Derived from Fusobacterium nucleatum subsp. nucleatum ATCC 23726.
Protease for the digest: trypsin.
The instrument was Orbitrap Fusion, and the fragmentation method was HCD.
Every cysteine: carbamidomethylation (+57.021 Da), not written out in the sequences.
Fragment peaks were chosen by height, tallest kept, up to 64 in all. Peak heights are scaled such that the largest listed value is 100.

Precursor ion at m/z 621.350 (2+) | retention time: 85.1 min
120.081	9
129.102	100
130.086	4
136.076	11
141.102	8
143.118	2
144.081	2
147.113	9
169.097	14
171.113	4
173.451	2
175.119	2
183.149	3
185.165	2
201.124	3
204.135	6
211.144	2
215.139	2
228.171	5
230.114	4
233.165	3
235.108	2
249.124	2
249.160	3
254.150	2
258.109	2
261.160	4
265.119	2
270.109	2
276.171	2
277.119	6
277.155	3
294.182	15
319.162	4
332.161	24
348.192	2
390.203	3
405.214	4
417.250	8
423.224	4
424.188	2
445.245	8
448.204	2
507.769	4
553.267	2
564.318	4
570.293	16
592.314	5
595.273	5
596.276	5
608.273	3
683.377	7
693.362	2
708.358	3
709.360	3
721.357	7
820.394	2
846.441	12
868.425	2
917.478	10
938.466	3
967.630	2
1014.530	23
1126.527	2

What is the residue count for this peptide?
Residues: 10.

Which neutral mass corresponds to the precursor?
1240.685 Da, found by subtracting 1.00728 from the m/z and multiplying the difference by 2.

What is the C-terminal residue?
Lysine, written K.

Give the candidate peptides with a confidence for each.
VKPAYIFEFK
Match confidence: secure

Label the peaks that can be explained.
120.081 immonium F | 129.102 y1-H2O | 130.086 y1-NH3 | 136.076 immonium Y | 147.113 y1 | 211.144 b2-NH3 | 228.171 b2 | 276.171 y2-H2O | 277.155 y2-NH3 | 294.182 y2 | 332.161 PAY internal | 348.192 AYI internal | 390.203 IFE internal | 405.214 y3-H2O | 423.224 y3 | 424.188 FEF internal | 445.245 PAYI internal | 507.769 y8^2 | 553.267 y4-NH3 | 570.293 y4 | 592.314 PAYIF internal | 683.377 y5 | 721.357 PAYIFE internal | 846.441 y6 | 917.478 y7 | 1014.530 y8

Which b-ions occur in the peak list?
b2.

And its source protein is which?
AAA-ATPase-like domain-containing protein (HMPREF0397_1923, D5RFD8), residues 507 to 516.

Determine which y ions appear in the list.
y1, y2, y3, y4, y5, y6, y7 and y8.

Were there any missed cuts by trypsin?
No site was missed.